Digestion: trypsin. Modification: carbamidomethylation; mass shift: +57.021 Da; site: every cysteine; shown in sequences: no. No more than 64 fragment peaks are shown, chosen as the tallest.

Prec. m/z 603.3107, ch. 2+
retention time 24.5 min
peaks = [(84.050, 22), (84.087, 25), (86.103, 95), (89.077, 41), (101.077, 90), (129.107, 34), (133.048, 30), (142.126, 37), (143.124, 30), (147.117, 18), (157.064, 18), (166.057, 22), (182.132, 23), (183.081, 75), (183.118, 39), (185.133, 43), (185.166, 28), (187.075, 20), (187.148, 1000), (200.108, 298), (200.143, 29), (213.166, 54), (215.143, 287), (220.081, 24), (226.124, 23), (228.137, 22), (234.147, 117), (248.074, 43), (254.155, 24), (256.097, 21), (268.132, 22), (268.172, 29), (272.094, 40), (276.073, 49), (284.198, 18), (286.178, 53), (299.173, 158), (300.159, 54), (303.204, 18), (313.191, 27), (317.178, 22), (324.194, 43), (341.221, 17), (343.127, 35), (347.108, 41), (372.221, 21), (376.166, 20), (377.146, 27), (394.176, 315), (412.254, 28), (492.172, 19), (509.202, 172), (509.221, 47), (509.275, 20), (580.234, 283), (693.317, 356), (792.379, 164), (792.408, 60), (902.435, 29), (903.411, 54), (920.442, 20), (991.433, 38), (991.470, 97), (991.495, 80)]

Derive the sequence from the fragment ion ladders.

Neutral precursor mass: 1204.607 Da, from m/z 603.3107 at charge 2+.

y series | from C-terminus | start H2O + H+ (19.018):
y1 147.117: +128.099 = K
y2 234.147: +87.030 = S
y3 394.176: +160.029 = C(+57.02)
y4 509.202: +115.026 = D
y5 580.234: +71.032 = A
y6 693.317: +113.083 = L/I
y7 792.379: +99.062 = V
y8 920.442: +128.063 = Q
y9 991.495: +71.053 = A
The gap from the last y ion to the whole peptide (MH+) is 214.12, which corresponds to a gap (could be L/I + T, in either order)

We read the b series from the N-terminus, starting from a proton (1.007):
b2 215.143: +214.136 = a gap (could be L/I + T, in either order)
b3 286.178: +71.035 = A

Together the steps give [214.136]AQVLADCSK, with each open stretch written as its mass. L stands for leucine or isoleucine, which have the same mass.

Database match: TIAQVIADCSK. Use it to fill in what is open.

TI weighs 214.132, for the gap of 214.136.
Calculated mass 1204.612 Da; observed 1204.607 Da.

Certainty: 0.99
Annotated peaks: a2 187.148 | y6 693.317 | y3 394.176 | b2 215.143 | y5 580.234 | y4 509.202 | y7 792.379 | internal AQV 299.173 | y2 234.147 | y9 991.495 | internal IAD 300.159 | y8-NH3 903.411 | b3 286.178 | internal CS 248.074 | internal ADC 347.108 | internal QV-CO 200.143 | y8-H2O 902.435 | b3-H2O 268.172 | internal IAQV 412.254 | y3-NH3 377.146 | internal IAQ 313.191 | internal QV 228.137 | internal AD 187.075 | y8 920.442 | y3-H2O 376.166 | y4-NH3 492.172 | internal VIA 284.198 | y1 147.117 | internal QVI 341.221